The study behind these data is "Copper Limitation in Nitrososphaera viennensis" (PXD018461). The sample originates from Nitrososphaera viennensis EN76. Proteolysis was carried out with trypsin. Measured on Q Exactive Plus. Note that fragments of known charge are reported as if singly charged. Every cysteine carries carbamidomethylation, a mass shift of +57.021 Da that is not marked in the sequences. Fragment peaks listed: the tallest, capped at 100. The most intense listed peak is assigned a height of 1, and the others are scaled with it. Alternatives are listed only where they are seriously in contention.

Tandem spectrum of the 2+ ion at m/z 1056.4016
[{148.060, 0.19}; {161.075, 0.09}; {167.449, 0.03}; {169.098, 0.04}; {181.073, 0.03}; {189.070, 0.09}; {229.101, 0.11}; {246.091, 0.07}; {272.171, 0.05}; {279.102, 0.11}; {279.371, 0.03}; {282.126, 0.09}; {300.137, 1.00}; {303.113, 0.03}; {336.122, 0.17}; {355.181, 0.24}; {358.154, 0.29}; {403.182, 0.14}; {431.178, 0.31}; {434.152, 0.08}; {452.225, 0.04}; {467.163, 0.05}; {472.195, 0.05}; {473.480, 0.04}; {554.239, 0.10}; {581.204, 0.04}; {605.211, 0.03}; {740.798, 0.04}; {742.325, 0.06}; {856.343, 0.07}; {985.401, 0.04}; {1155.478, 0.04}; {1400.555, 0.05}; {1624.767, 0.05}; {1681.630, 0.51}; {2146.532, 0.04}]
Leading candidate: MPAMPPGGGGMGGGMGGMGGMGME (confidence 90%)
Calculated monoisotopic mass: 2110.7895 Da; Share of listed intensity explained: 71%; Bond coverage: 10 of 23; From protein: Archaeal thermosome (ths5, A0A060HJE7); Species: Nitrososphaera viennensis; Observed mass: 2110.789 Da; Residues whose order the peaks leave open: M1-P2, P5-G14, M15-G17
Explained peaks:
148.060 y1
279.102 y2
336.122 y3
467.163 y4
581.204 y6
1681.630 y20
229.101 b2
300.137 b3
431.178 b4
1155.478 b14
1400.555 b17
282.126 b3-H2O
403.182 a4
161.075 internal GM-CO
169.098 internal PA
189.070 internal GM
246.091 internal GGM
303.113 internal GGGM